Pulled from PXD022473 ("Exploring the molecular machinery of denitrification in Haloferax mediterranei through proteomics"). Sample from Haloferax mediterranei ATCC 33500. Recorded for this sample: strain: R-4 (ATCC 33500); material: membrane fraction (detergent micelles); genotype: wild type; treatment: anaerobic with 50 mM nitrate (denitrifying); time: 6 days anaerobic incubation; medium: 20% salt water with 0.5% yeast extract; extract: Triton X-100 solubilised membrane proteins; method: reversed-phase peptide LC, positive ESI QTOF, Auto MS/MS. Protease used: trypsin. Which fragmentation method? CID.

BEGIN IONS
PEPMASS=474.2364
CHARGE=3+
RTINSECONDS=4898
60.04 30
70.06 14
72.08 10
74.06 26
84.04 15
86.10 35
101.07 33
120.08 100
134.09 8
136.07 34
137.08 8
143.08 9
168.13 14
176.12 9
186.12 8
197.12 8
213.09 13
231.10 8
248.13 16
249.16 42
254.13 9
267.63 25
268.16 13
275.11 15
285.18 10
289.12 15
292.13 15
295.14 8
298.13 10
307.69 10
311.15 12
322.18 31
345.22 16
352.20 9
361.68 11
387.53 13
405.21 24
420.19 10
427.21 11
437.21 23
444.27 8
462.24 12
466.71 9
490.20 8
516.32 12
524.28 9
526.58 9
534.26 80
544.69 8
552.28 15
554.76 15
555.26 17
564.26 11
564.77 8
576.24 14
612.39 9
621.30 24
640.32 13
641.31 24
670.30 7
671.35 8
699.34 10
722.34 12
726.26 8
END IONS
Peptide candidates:
* IYQFFTSPDFR | 99%
Mods: none | Theoretical neutral mass: 1419.6823 Da | Error: +3.6 ppm | Intensity explained: 61% | Bonds covered: 7 of 10 | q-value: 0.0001 | Source protein: Molybdopterin oxidoreductase (moz, I3R6P0) | Residues: 120-130 | Organism: Haloferax mediterranei | Observed mass: 1419.687 Da | Residues the ladder does not order: I1-Q3, F10-R11
Assignments: imm F (120.08) | y4 (534.26) | a2 (249.16) | imm L/I (86.10) | imm Y (136.07) | imm Q (101.07) | y2 (322.18) | imm S (60.04) | imm T (74.06) | y4++ (267.63) | y5 (621.30) | b3 (405.21) | y3 (437.21) | int. YQ (292.13) | imm Q-NH3 (84.04) | b4 (552.28) | imm P (70.06) | int. PD (213.09) | y6 (722.34) | y5++ (311.15) | y6++ (361.68) | y9-NH3++ (564.26) | y3-NH3 (420.19) | b5 (699.34) | a4 (524.28) | a5 (671.35)